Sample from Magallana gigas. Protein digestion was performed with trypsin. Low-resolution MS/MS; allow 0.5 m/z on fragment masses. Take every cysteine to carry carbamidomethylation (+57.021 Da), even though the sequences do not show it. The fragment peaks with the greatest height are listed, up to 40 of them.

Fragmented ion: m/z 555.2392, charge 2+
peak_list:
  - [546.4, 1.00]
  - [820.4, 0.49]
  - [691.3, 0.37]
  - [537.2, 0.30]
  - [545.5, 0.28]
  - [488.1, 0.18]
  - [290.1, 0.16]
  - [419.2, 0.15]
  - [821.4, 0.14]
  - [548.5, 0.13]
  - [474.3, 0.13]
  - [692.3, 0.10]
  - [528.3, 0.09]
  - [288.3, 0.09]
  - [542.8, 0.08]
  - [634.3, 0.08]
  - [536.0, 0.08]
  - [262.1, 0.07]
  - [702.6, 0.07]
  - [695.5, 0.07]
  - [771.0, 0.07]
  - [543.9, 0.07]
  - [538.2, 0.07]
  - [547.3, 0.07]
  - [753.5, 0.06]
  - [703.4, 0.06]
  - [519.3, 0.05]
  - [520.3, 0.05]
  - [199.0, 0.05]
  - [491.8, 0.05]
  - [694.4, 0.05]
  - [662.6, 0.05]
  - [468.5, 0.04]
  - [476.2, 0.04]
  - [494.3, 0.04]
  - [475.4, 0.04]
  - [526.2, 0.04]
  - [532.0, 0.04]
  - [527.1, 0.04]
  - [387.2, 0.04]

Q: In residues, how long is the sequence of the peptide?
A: Residue count: 9.

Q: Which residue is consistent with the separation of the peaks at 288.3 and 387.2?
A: A gap of 98.9 fits valine (V), residue mass 99.1.

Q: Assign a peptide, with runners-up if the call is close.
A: CEEGCSVLR (very high)

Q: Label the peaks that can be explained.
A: 288.3 y2 | 387.2 y3 | 474.3 y4 | 634.3 y5 | 691.3 y6 | 820.4 y7 | 290.1 b2 | 419.2 b3 | 476.2 b4 | 262.1 a2 | 546.4 precursor-H2O++ | 692.3 y6 iso1 | 821.4 y7 iso1

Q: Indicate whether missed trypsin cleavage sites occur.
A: Zero.

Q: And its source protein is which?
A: Neuroglian (A0A8W8LSE8), residues 582 to 590 (shared; other genes: 1).